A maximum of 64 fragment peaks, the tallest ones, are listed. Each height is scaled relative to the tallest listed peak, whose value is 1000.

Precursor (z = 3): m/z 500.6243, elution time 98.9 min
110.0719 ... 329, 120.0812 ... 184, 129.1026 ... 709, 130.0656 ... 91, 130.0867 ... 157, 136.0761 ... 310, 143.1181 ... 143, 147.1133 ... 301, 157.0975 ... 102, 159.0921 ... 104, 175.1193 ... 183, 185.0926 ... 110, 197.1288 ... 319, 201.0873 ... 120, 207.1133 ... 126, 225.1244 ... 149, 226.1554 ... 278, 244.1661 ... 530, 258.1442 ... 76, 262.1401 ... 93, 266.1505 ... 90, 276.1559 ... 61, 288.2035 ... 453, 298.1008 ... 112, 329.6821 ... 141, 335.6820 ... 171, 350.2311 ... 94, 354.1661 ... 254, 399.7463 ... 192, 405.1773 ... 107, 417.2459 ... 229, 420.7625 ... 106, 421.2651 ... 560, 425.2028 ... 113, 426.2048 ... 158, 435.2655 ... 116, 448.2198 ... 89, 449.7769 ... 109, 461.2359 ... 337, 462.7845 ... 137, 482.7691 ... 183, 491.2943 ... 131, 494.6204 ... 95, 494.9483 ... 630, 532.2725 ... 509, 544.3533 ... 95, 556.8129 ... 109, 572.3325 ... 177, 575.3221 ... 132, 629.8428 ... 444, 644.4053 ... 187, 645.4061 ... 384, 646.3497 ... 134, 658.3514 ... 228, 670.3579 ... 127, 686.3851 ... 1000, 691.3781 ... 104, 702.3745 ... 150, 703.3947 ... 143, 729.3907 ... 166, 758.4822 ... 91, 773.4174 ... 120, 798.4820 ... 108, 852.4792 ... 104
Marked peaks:
m/z 175.1193: y(1) +R
m/z 288.2035: y(2) +L
m/z 417.2459: y(3) +E
m/z 532.2725: y(4) +D
m/z 702.3745: y(6) +AV
m/z 773.4174: y(7) +A
m/z 572.3325: y(10)++ +RLT
m/z 629.8428: y(11)++ +D
m/z 686.3851: y(12)++ +L
m/z 798.4820: b(7)
m/z 399.7463: b(7)++
m/z 435.2655: b(8)++ +A
m/z 494.6204: precursor-H2O+++
m/z 494.9483: precursor-NH3+++
Candidate: KLDRLTAAVDELR
P(correct): 0.99
Other candidates: none close
Monoisotopic mass: 1498.8467 Da; Mass error: +2.9 ppm; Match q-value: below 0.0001; From protein: Peroxisomal trans-2-enoyl-CoA reductase (Pecr, Q99MZ7); Species: Mus musculus

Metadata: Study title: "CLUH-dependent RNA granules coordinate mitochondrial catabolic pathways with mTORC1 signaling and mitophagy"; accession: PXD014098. The material is from Mus musculus. The sample: material: primary hepatocytes; genotype: liver-specific Cluh knockout. The peptides come from proteins digested with trypsin. The fragmentation method was HCD, and the measurements were made on Q Exactive.